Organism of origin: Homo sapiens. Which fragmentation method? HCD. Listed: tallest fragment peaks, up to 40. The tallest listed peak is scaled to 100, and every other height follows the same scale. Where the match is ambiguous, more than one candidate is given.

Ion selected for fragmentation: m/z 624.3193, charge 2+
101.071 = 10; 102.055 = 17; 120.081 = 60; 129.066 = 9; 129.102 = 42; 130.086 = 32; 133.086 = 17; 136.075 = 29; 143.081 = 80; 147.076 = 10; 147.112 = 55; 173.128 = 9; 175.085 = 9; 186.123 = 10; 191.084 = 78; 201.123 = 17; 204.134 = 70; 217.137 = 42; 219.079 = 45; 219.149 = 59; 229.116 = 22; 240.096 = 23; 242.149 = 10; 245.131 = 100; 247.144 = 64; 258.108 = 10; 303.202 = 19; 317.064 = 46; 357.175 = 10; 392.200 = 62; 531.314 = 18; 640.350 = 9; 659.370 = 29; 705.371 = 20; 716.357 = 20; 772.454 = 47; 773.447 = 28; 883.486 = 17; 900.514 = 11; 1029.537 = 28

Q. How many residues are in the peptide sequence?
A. The peptide is 11 residues long.

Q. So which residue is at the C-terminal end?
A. It is lysine (K).

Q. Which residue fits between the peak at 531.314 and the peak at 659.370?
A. The difference is 128.056, which corresponds to glutamine (Q), residue mass 128.059.

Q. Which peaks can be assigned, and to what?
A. a2 = 191.084, y2 = 204.134, y1 = 147.112, y7 = 772.454, b2 = 219.079, y1-H2O = 129.102, y1-NH3 = 130.086, y6 = 659.370, y3 = 303.202, y5 = 531.314, y8-NH3 = 883.486, Imm-E = 102.055, y8 = 900.514, y2-H2O = 186.123, int LQD = 357.175, Imm-Q = 101.071

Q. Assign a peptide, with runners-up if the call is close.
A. {"SMEQLQDLVGK": 0.99}

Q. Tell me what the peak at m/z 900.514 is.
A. At m/z 900.514 the ion is y8, which denotes the last 8 residues (QLQDLVGK), charge 1+.

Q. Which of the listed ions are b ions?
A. b2.

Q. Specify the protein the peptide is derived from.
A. COMM domain-containing protein 3 (COMMD3, Q9UBI1), residues 171 to 181.

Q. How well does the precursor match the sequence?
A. Calc. m/z 624.3186, error +1.0 ppm.